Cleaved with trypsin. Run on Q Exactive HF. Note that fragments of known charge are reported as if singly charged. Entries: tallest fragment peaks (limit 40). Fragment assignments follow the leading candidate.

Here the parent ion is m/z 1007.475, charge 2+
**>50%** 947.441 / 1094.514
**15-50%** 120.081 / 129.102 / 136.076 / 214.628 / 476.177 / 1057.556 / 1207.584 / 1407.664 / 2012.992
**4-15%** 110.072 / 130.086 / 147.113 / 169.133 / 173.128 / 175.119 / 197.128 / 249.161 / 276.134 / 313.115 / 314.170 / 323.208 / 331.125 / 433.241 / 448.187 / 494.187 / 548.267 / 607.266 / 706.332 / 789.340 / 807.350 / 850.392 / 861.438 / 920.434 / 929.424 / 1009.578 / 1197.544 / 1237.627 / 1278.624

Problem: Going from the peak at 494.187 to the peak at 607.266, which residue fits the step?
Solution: The spacing comes out at 113.079. That corresponds to leucine or isoleucine (L/I), residue mass 113.084.

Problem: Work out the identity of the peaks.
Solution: [(120.081, "imm F"), (129.102, "y1-H2O"), (130.086, "y1-NH3"), (136.076, "imm Y"), (147.113, "y1"), (313.115, "b4-H2O"), (314.170, "int(IEA)"), (331.125, "b4"), (433.241, "y4"), (476.177, "b5-H2O"), (494.187, "b5"), (548.267, "y5"), (607.266, "b6"), (706.332, "y7"), (789.340, "b8-H2O"), (807.350, "b8"), (850.392, "y9"), (920.434, "b9"), (929.424, "y10-H2O"), (947.441, "y10"), (1094.514, "y11"), (1207.584, "y12"), (1278.624, "y13"), (1407.664, "y14")]

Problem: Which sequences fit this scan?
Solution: DGGTYIEAIFPGSSADQTGK
Certainty: very strong, 99%

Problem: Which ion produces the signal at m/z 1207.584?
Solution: It is y12 at m/z 1207.584: the last 12 residues (IFPGSSADQTGK), charge 1+.

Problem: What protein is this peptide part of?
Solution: PDZ domain-containing protein (LOC100821847, I1H3B2), residues 105 to 124.

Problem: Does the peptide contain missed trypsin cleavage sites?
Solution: Missed cleavages: none.